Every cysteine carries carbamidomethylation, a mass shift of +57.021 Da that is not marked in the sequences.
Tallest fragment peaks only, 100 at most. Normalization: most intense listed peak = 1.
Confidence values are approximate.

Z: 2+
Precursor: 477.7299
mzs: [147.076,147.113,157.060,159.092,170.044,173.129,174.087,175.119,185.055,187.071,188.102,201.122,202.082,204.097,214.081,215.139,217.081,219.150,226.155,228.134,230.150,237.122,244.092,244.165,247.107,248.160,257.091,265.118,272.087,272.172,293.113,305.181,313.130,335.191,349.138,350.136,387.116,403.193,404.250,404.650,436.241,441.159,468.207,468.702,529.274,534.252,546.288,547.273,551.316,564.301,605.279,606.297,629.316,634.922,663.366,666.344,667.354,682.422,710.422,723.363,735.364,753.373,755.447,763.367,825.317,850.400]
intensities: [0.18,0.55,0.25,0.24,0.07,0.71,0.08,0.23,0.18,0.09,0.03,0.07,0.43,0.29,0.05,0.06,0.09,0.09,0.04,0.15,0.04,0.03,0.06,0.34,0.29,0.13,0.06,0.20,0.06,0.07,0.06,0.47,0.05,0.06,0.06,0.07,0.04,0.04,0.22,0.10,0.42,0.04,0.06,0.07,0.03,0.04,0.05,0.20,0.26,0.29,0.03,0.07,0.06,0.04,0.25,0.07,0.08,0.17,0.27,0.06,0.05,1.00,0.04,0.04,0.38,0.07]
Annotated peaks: 147.113 y(1); 174.087 a(2); 185.055 b(2)-NH3; 202.082 b(2); 230.150 y(2)-H2O; 248.160 y(2); 272.087 b(3)-NH3; 305.181 y(3); 350.136 SDF internal; 387.116 b(4)-NH3; 404.250 y(4); 551.316 y(5); 666.344 y(6); 735.364 y(7)-H2O; 753.373 y(7); 850.400 y(8)-NH3
Call: SNSDFVGTK
Match probability: 99%
Molecular formula: C40H63N11O16
Precursor error: -0.2 ppm
Cleavages seen: 7 of 8
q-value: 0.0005
Taxon: Caenorhabditis elegans
Order taken from the database: S1-N2

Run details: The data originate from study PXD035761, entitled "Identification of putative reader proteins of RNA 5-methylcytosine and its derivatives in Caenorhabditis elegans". The analysed material came from Caenorhabditis elegans. Sample details: material: whole worm lysate, RNA bait pulldown; time: gravid adult; medium: NGM plates with E. coli HB101. Peptides were produced with trypsin as the protease. Measurements were performed with Q Exactive as the instrument. Fragments with a clear isotope pattern were recalculated as singly charged ions.